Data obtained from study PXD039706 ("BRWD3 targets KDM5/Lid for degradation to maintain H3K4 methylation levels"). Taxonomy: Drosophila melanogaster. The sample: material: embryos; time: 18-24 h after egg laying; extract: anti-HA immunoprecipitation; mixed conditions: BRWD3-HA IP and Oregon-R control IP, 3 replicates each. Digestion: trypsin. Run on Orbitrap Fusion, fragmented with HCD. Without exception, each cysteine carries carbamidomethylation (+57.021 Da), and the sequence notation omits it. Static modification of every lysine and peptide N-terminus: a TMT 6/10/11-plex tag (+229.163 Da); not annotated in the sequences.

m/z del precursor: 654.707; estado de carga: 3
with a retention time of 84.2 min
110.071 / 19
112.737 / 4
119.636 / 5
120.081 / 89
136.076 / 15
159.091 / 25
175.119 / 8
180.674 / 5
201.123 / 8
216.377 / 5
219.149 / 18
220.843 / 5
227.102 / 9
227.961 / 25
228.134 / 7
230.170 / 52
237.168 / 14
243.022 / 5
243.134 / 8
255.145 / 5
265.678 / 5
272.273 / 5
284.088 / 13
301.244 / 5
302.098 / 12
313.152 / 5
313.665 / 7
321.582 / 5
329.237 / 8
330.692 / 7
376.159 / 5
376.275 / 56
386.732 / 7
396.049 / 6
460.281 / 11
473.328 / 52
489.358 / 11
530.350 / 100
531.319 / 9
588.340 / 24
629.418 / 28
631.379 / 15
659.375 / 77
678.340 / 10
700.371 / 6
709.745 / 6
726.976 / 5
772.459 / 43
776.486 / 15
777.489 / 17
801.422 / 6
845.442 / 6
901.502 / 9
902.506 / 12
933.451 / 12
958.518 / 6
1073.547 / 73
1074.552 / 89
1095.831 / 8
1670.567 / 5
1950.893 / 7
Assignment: VMAGALEGDIFVGPK (prob. 0.99)
Formula: C84[13C]8H150N18[15N]2O24S
Calculated mass: 1961.1062 Da
Explained intensity: 71%
Taxon: Drosophila melanogaster
Explained peaks: 120.081 (immonium F), 230.170 (cleaved tag), 237.168 (y2^2), 243.134 (internal LE), 265.678 (y3^2), 284.088 (internal EGD-18), 301.244 (a1), 302.098 (internal EGD), 329.237 (b1), 376.275 (y1), 460.281 (b2), 473.328 (y2), 530.350 (y3), 531.319 (b3), 588.340 (b4), 629.418 (y4), 631.379 (a5), 659.375 (b5), 772.459 (b6), 776.486 (y5), 901.502 (b7), 958.518 (b8), 1073.547 (b9), 1074.552 (b9 13C)